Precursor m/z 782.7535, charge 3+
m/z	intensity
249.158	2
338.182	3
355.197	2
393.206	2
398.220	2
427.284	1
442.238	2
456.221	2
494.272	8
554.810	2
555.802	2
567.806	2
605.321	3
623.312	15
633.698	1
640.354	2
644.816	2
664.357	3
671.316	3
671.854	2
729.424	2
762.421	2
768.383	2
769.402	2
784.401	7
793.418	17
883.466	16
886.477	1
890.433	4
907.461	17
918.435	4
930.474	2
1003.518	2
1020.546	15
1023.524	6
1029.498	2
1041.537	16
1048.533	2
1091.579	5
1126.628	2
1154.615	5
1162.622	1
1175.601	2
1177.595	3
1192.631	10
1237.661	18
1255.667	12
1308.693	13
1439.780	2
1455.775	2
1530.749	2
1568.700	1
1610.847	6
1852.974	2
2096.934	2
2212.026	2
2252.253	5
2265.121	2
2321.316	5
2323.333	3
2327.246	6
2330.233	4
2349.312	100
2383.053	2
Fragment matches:
m/z 338.182: y2
m/z 398.220: b3
m/z 442.238: b8²⁺
m/z 494.272: y4
m/z 623.312: y5
m/z 671.316: b6
m/z 784.401: b7
m/z 793.418: y7
m/z 883.466: b8
m/z 890.433: y8-NH3
m/z 907.461: y8
m/z 1003.518: y9-NH3
m/z 1020.546: y9
m/z 1023.524: b10-H2O
m/z 1041.537: b10
m/z 1091.579: y10
m/z 1126.628: a11
m/z 1154.615: b11
m/z 1175.601: y11-NH3
m/z 1192.631: y11
m/z 1237.661: b12-H2O
m/z 1255.667: b12
m/z 1308.693: b13-H2O
m/z 1439.780: b14
m/z 1610.847: b16
m/z 1852.974: b18
Likeliest peptide: FHLADSLVTGITALNGIEGVYR
Assignment confidence: almost certain, 99%
Competing matches: none found
PTMs: none
Elemental formula: C106H168N28O32
Theoretical neutral mass: 2345.2379 Da
Precursor error: +0.3 ppm
Matched intensity: 53%
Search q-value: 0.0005
Protein: Anaphase-promoting complex subunit 5 (Anapc5, Q8BTZ4)
Protein positions: 510-531

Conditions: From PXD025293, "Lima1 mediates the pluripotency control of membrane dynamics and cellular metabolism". Biological source: Mus musculus. The digestion used trypsin. Instrument | timsTOF Pro. Fragment peaks have been charge-reduced to 1+ wherever their charge could be determined.